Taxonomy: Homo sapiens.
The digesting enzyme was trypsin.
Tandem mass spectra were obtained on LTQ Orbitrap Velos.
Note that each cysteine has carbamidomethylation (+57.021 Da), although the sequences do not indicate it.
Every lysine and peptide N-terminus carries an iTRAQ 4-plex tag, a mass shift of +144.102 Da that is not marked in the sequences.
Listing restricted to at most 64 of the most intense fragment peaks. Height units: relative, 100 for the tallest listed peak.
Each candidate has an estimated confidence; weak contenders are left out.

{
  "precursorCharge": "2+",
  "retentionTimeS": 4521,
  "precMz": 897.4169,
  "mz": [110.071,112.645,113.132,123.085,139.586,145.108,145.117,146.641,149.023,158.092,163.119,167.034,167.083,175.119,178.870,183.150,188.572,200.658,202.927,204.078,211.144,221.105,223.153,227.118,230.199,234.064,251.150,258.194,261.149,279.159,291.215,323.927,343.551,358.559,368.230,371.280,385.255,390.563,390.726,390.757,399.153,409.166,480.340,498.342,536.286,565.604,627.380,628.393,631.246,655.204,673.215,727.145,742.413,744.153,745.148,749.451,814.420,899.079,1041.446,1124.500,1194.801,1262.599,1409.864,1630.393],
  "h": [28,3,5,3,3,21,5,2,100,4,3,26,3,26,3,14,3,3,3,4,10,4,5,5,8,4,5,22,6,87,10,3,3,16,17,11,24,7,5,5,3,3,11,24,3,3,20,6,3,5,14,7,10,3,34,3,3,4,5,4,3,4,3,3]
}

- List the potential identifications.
  LLHM[Oxidation]DS[Phospho]DDEIPIR
Confidence: 99%

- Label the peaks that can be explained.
  y1 (175.12), y3 (385.26), y4 (498.34), y5 (627.38), y6 (742.41), b1 (258.19), b2 (371.28), y1-NH3 (158.09), y3-NH3 (368.23), a1 (230.20), a3 (480.34), imm. H (110.07), whole tag (145.11), y5 iso1 (628.39)

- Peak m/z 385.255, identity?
  The ion y3 accounts for m/z 385.255: the last 3 residues (PIR), charge 1+.